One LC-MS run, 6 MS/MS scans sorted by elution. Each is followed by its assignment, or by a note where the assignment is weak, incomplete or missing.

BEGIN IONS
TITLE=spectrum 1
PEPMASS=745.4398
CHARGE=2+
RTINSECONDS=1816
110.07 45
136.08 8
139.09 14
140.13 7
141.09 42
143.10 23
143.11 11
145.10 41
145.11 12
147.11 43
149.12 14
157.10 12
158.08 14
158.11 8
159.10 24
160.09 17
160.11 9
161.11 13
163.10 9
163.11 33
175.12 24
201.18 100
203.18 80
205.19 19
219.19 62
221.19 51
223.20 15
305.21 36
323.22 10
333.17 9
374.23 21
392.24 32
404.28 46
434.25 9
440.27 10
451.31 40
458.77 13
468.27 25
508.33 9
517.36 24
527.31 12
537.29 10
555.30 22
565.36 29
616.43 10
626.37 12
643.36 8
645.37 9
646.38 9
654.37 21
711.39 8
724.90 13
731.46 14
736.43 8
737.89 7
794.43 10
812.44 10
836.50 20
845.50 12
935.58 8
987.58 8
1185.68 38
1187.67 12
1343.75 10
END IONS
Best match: (+304.21)-SYVGTIGGK(+304.21), probability 99%
Theoretical neutral mass: 1488.8762 Da | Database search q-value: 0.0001 | Neutral mass: 1488.865 Da | Stretches of unproven order: none
Assignments:
136.08,immonium Y
305.21,tag ion
392.24,b(1)
451.31,y(1)
508.33,y(2)
527.31,a(2)
537.29,b(2)-H2O
555.30,b(2)
565.36,y(3)
626.37,a(3)
654.37,b(3)
711.39,b(4)
736.43,p-H2O(2+)
794.43,b(5)-H2O
812.44,b(5)
836.50,y(6)
935.58,y(7)

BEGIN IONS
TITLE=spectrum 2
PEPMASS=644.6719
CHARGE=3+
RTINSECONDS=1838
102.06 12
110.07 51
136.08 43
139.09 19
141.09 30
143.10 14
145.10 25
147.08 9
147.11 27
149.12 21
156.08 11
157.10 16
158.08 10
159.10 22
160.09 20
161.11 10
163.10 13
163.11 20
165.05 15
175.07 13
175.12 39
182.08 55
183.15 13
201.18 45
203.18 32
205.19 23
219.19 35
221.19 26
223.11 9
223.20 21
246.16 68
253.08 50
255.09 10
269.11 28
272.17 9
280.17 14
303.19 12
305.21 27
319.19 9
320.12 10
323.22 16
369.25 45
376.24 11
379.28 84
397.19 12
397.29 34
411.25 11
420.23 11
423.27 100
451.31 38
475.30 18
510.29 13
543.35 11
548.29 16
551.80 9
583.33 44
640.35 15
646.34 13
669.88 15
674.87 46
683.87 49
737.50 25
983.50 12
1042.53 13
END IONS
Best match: (+304.21)-K(+304.21)PDTDGGSPISSY, probability 99%
Theoretical neutral mass: 1931.0097 Da | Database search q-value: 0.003 | Protein's organism: Penaeus vannamei | Neutral mass: 1930.994 Da | Stretches of unproven order: P2-D3, T4-D5, P9-S11
Assignments:
136.08,immonium Y
182.08,y(1)
269.11,y(2)
369.25,b(1)(2+)
475.30,b(3)(2+)
583.33,b(5)(2+)
640.35,b(7)(2+)
674.87,b(8)-H2O(2+)
683.87,b(8)(2+)
737.50,b(1)

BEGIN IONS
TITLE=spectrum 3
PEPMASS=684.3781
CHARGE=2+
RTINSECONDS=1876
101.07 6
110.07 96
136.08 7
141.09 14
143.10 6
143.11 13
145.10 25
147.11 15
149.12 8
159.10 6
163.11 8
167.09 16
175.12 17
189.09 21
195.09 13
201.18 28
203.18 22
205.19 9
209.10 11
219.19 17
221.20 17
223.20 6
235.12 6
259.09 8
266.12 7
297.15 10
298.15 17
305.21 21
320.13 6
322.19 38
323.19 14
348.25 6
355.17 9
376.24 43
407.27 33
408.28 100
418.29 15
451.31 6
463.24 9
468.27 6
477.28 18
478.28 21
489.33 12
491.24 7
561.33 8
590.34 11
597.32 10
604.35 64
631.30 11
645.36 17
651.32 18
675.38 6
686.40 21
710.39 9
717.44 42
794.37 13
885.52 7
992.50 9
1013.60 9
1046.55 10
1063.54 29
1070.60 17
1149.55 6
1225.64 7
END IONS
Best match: (+304.21)-AIDIPAQGHAA, probability 99%
Theoretical neutral mass: 1366.7512 Da | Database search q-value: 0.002 | Neutral mass: 1366.742 Da | Stretches of unproven order: P5-A6, H9-A11
Assignments:
101.07,immonium Q
110.07,immonium H
266.12,internal-GHA
297.15,internal-PAQ
298.15,y(3)
348.25,a(1)
355.17,y(4)
376.24,b(1)
489.33,b(2)
604.35,b(3)
651.32,y(7)
675.38,p-H2O(2+)
717.44,b(4)
885.52,b(6)
992.50,y(10)
1013.60,b(7)
1070.60,b(8)

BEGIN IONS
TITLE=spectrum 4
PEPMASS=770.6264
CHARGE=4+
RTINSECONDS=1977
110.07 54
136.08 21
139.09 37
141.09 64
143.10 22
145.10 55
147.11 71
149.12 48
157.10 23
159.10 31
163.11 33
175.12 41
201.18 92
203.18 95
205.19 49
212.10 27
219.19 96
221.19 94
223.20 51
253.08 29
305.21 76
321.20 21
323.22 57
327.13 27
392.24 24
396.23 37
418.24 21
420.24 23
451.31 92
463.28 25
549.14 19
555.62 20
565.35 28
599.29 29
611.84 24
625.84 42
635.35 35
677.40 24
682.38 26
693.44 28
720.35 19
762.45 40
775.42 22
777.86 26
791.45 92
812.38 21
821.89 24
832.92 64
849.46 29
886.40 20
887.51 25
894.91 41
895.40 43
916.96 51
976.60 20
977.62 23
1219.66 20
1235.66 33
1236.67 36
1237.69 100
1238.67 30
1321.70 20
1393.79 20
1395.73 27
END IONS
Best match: (+304.21)-RDAYGQSDIEDSM(+15.99)IC(+57.02)AGVPEGGK(+304.21), probability 70%
Neutral mass: 3078.476 Da
Assignments:
136.08,immonium Y
305.21,tag ion
396.23,y(5)(2+)
451.31,y(1)
565.35,y(3)
599.29,b(8)(2+)
720.35,b(10)(2+)
777.86,b(11)(2+)
791.45,y(5)
812.38,b(12)-H2O(2+)
849.46,b(5)-H2O
894.91,b(13)(2+)

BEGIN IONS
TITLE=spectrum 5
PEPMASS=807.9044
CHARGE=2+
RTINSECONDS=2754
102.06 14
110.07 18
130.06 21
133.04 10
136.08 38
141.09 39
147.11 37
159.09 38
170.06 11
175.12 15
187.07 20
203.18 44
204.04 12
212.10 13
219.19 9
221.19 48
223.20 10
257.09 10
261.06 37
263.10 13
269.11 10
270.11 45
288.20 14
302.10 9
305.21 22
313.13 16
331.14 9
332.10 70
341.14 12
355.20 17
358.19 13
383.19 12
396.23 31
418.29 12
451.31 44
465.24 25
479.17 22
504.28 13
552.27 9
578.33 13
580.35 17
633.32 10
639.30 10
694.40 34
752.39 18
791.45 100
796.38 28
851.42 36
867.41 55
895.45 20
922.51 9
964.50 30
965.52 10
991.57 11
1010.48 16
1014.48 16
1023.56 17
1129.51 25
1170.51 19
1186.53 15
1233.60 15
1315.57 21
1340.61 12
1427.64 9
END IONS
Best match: (+304.21)-LC(+57.02)GSEIPGDIYS, probability 70%
Neutral mass: 1613.794 Da
Assignments:
102.06,immonium E
133.04,immonium C(cam)
136.08,immonium Y
269.11,y(2)
418.29,b(1)
578.33,b(2)
851.42,b(5)
964.50,b(6)
1233.60,b(9)

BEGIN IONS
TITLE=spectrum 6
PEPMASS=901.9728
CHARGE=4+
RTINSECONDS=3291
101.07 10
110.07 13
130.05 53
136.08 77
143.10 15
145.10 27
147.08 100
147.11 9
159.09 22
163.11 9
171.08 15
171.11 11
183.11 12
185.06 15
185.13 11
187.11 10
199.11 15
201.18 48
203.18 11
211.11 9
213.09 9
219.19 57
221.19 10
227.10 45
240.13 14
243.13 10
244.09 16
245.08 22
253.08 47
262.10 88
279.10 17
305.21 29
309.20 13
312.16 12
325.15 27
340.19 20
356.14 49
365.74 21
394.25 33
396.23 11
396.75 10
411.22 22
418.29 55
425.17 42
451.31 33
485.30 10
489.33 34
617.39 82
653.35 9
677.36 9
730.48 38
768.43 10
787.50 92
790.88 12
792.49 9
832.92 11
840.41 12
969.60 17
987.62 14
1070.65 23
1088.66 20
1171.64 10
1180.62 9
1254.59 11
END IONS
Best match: (+304.21)-LAQLGISTPEEMGYDK(+304.21)PELALESVYDQ, probability 90%
Theoretical neutral mass: 3603.8480 Da | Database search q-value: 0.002 | Neutral mass: 3603.862 Da | Stretches of unproven order: I6-S7, P9-V24
Assignments:
101.07,immonium Q
130.05,y(1)-NH3
136.08,immonium Y
147.08,y(1)
171.11,internal-LG
185.13,internal-LA
187.11,internal-SV
199.11,internal-TP
227.10,internal-PE
243.13,internal-EL
244.09,y(2)-H2O
245.08,y(2)-NH3
262.10,y(2)
279.10,internal-YD
305.21,tag ion
340.19,internal-PEL
356.14,internal-PEE
411.22,internal-PELA
418.29,b(1)
425.17,y(3)
489.33,b(2)
617.39,b(3)
653.35,internal-PELALE
730.48,b(4)
787.50,b(5)
969.60,b(7)-H2O
987.62,b(7)
1070.65,b(8)-H2O
1088.66,b(8)

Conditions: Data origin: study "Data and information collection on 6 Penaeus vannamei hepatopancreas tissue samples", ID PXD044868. The sample material stems from Penaeus vannamei. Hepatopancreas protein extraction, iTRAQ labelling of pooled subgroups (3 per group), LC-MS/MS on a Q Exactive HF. Sample conditions: material: hepatopancreas; treatment: white spot syndrome virus infection; time: 12 h post infection. Proteolytic enzyme: trypsin. Spectra were acquired on Q Exactive HF.